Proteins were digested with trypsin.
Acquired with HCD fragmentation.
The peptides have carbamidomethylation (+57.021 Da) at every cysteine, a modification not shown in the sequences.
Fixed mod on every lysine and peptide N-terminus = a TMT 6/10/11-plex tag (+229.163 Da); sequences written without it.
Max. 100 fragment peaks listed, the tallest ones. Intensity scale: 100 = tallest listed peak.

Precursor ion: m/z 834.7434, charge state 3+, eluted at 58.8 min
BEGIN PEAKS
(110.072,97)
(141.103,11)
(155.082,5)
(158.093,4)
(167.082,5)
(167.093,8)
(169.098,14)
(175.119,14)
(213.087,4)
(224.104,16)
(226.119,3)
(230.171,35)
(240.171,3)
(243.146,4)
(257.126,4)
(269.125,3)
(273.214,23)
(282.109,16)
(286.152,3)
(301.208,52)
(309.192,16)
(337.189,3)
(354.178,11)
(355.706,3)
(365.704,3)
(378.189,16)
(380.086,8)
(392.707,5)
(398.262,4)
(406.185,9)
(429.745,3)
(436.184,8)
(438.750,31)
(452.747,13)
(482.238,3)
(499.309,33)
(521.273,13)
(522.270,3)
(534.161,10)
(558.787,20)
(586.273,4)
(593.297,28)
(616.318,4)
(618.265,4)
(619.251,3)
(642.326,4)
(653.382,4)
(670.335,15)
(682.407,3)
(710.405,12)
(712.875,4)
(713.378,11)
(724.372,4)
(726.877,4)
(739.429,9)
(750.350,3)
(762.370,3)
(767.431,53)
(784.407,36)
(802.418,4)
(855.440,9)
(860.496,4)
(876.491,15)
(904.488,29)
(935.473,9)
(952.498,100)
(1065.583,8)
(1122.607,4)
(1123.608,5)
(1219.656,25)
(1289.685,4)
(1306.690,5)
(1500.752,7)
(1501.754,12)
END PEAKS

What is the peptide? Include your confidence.
  APTPGGGHPDS(ph)PGLPAPAGQQQR, 99%

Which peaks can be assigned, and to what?
ion	m/z
y1	175.119
y5	616.318
y7	784.407
y7^2	392.707
y8	855.440
y9	952.498
y10	1065.583
y11	1122.607
y12	1219.656
b1	301.208
b2	398.262
b3	499.309
b5	653.382
b6	710.405
b7	767.431
b8	904.488
b8^2	452.747
b10^2	558.787
y1-17	158.093
y2-17	286.152
y6-17	670.335
y9-17	935.473
y15-98	1500.752
b11-98^2	593.297
b14-98^2	726.877
a1	273.214
a6	682.407
a7	739.429
a8	876.491
int(PA-28)	141.103
int(PG)	155.082
int(PA)	169.098
int(PD)	213.087
int(PAG)	226.119
int(QQ)	257.126
int(PGGG)	269.125
int(PAPA)	337.189
int(PAGQ)	354.178
int(PDS(ph))	380.086
int(PGGGH)	406.185
int(PAGQQ)	482.238
int(PAPAGQ)	522.270
int(PDS(ph)PG)	534.161
Imm-H	110.072
tag ion	230.171
y11 M+1	1123.608
y15-98 M+1	1501.754

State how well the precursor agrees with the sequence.
The error is +2.7 ppm relative to the theoretical m/z of 834.7411.